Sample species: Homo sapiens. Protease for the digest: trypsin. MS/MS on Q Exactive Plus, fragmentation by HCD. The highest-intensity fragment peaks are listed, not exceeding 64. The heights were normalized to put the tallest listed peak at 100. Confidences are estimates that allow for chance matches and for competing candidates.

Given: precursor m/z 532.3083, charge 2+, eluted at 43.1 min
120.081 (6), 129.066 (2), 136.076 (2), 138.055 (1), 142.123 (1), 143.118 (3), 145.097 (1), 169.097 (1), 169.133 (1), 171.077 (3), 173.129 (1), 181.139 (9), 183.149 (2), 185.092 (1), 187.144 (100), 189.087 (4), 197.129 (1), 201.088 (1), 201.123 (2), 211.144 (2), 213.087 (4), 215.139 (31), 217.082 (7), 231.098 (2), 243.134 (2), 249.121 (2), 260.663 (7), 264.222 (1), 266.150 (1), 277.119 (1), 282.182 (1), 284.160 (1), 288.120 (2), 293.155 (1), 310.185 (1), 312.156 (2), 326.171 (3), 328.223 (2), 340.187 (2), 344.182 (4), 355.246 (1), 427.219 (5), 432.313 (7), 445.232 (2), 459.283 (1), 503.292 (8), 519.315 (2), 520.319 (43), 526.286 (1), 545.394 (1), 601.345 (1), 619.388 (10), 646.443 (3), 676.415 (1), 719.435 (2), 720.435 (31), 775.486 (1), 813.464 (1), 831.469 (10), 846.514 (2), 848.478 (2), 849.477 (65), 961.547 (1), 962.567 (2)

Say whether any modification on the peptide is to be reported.
Yep: a heavy SILAC label on R9.

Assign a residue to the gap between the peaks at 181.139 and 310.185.
Observed difference: 129.046. Matching residue: glutamate (E). Residue mass: 129.043.

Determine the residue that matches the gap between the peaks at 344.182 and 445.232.
Observed 101.050, residue mass 101.048, matched to threonine (T).

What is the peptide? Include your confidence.
- TLETVPLER(+6.02)	confident, 99%

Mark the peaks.
181.14 (y1) | 310.19 (y2) | 520.32 (y4) | 260.66 (y4^2) | 619.39 (y5) | 720.44 (y6) | 849.48 (y7) | 962.57 (y8) | 215.14 (b2) | 344.18 (b3) | 445.23 (b4) | 293.16 (y2-NH3) | 503.29 (y4-NH3) | 831.47 (y7-H2O) | 197.13 (b2-H2O) | 326.17 (b3-H2O) | 427.22 (b4-H2O) | 526.29 (b5-H2O) | 187.14 (a2) | 173.13 (TV-CO internal) | 183.15 (PL-CO internal) | 201.12 (TV internal) | 211.14 (PL internal) | 213.09 (ET-H2O internal) | 231.10 (ET internal) | 243.13 (LE internal) | 340.19 (PLE internal)

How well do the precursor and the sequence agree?
Taking 532.3081 as the calculated m/z, the error equals +0.4 ppm.

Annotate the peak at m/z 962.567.
m/z 962.567, ion y8, the last 8 residues (LETVPLER), charge 1+.